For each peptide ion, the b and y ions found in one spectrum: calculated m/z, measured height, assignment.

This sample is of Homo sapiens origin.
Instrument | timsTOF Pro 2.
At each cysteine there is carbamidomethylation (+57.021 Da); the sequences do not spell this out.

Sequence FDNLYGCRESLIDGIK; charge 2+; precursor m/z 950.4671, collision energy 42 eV
260.1969 / 605 y2
317.2183 / 700 y3
377.1456 / 795 b3
432.2453 / 729 y4
545.3293 / 999 y5
653.2930 / 751 b5
658.4134 / 729 y6
745.4454 / 737 y7
1030.5891 / 737 y9
1155.4888 / 627 b9
1242.5208 / 518 b10
1247.6412 / 146 y11
1355.6049 / 445 b11
1468.6890 / 277 b12
1583.7158 / 445 b13

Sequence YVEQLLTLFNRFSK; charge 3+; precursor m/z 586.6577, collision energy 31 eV
381.2133 / 345 y3
392.1816 / 606 b3
456.2585 / 406 y7^2
506.7823 / 999 y8^2
520.2402 / 236 b4
563.3244 / 559 y9^2
619.8664 / 148 y10^2
633.3243 / 218 b5
651.3573 / 388 y5
683.8957 / 209 y11^2
746.4083 / 270 b6
748.4170 / 454 y12^2
797.9512 / 641 y13^2
798.4257 / 445 y6
911.5098 / 301 y7
1012.5574 / 628 y8
1125.6415 / 292 y9
1238.7256 / 196 y10
1366.7842 / 253 y11

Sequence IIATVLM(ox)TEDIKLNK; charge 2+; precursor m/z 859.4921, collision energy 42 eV
227.1754 / 749 b2
261.1557 / 888 y2
374.2398 / 777 y3
399.2602 / 999 b4
498.3286 / 548 b5
502.3347 / 902 y4
615.4188 / 305 y5
730.4457 / 645 y6
859.4883 / 534 y7
859.4957 / 999 b8
960.5360 / 631 y8
988.5383 / 153 b9
1107.5714 / 423 y9
1216.6494 / 278 b11
1220.6555 / 305 y10
1319.7239 / 201 y11
1344.7443 / 312 b12
1420.7716 / 160 y12
1491.8087 / 347 y13

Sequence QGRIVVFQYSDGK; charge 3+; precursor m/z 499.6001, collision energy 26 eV
319.1612 / 221 y3
342.1884 / 423 b3
406.1932 / 313 y4
422.6954 / 315 y7^2
455.2725 / 210 b4
464.7718 / 437 b8^2
554.3409 / 327 b5
569.2566 / 539 y5
653.4093 / 999 b6
684.8671 / 263 y12^2
697.3151 / 149 y6
800.4777 / 257 b7
844.3835 / 307 y7
928.5363 / 210 b8
943.4520 / 255 y8

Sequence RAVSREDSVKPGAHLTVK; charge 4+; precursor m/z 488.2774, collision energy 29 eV
228.1455 / 112 b2
246.1812 / 71 y2
285.6772 / 125 b5^2
299.1896 / 155 y5^2
327.2139 / 98 b3
334.7081 / 139 y6^2
347.2289 / 74 y3
350.1985 / 244 b6^2
363.2189 / 130 y7^2
407.7119 / 947 b7^2
411.7452 / 420 y8^2
414.2459 / 87 b4
451.2279 / 440 b8^2
460.3130 / 313 y4
475.7927 / 208 y9^2
500.7621 / 562 b9^2
525.3269 / 154 y10^2
564.8096 / 999 b10^2
568.8430 / 140 y11^2
597.3719 / 57 y5
641.8467 / 134 b12^2
668.4090 / 139 y6
677.3653 / 499 b13^2
690.8777 / 129 y13^2
699.3896 / 61 b6
725.4305 / 381 y7
745.8948 / 80 b14^2
814.4166 / 174 b7
822.4832 / 708 y8
852.9606 / 17 b16^2
901.4486 / 91 b8
950.5782 / 97 y9
1000.5170 / 101 b9
1128.6119 / 97 b10
1353.7234 / 49 b13

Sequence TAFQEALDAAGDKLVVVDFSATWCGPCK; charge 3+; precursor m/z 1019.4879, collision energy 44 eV
320.1605 / 352 b3
404.1674 / 211 y6^2
404.1962 / 370 y3
448.2191 / 289 b4
461.2177 / 674 y4
533.7259 / 397 y9^2
577.2617 / 355 b5
607.2601 / 695 y10^2
621.2484 / 208 y5
648.2988 / 638 b6
659.8173 / 472 b13^2
664.7736 / 253 y11^2
714.3077 / 418 y12^2
716.3594 / 337 b14^2
761.3828 / 635 b7
765.8936 / 653 b15^2
807.3276 / 436 y6
815.4278 / 141 b16^2
864.9620 / 364 b17^2
876.4098 / 385 b8
908.3753 / 346 y7
922.4755 / 135 b18^2
947.4469 / 90 b9
979.4124 / 611 y8
996.0096 / 307 b19^2
1018.4840 / 162 b10
1019.9899 / 475 y18^2
1039.5256 / 373 b20^2
1055.5084 / 470 y19^2
1066.4445 / 999 y9
1075.0442 / 445 b21^2
1075.5055 / 217 b11
1091.0270 / 208 y20^2
1125.5681 / 271 b22^2
1148.5405 / 232 y21^2
1190.5325 / 87 b12
1205.0825 / 289 y22^2
1213.5128 / 340 y10
1240.6011 / 466 y23^2
1298.6230 / 355 b24^2
1305.1223 / 277 y24^2
1318.6273 / 33 b13
1327.1338 / 256 b25^2
1328.5398 / 199 y11
1375.6602 / 232 b26^2
1427.6083 / 289 y12
1431.7114 / 253 b14
1442.6859 / 325 y26^2
1526.6766 / 120 y13
1530.7799 / 244 b15
1625.7451 / 238 y14
1629.8483 / 169 b16

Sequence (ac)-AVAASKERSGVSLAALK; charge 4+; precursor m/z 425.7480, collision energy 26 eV
260.1969 / 959 y2
331.2340 / 701 y3
402.2711 / 709 y4
515.3552 / 999 y5
549.7988 / 894 b11^2
570.3246 / 975 b6
593.3148 / 830 b12^2
602.3872 / 822 y6
758.4771 / 628 y8

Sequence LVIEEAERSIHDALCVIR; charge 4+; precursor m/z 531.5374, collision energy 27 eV
387.2714 / 235 y3
514.2745 / 868 b9^2
547.3021 / 464 y4
655.3661 / 502 b6
660.3862 / 339 y5
670.3668 / 573 y11^2
696.8595 / 835 b12^2
731.4233 / 453 y6
770.4067 / 732 y13^2
834.9279 / 404 y14^2
846.4502 / 404 y7
899.4492 / 480 y15^2
955.9913 / 999 y16^2
983.5091 / 235 y8

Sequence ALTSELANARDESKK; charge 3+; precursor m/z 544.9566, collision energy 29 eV
275.2078 / 22 y2
286.1761 / 27 b3
362.2398 / 52 y3
373.2082 / 28 b4
417.2274 / 18 y7^2
474.2489 / 26 y8^2
491.2824 / 40 y4
502.2508 / 38 b5
509.7674 / 131 y9^2
566.3094 / 135 y10^2
606.3093 / 31 y5
615.3348 / 18 b6
630.8307 / 169 y11^2
674.3468 / 291 y12^2
724.8706 / 999 y13^2
743.8784 / 16 b14^2
762.4105 / 23 y6
781.4127 / 69 y14^2
800.4149 / 14 b8
833.4476 / 28 y7
947.4905 / 22 y8
1018.5276 / 56 y9
1131.6117 / 26 y10
1260.6543 / 16 y11
1271.6227 / 6 b12

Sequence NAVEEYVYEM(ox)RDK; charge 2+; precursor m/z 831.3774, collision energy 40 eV
285.1557 / 628 b3
543.2409 / 806 b5
565.2762 / 435 y4
694.3188 / 371 y5
706.3043 / 778 b6
805.3727 / 535 b7
857.3822 / 621 y6
956.4506 / 999 y7
968.4360 / 614 b8
1119.5139 / 621 y8
1248.5565 / 335 y9
1377.5991 / 457 y10
1476.6675 / 350 y11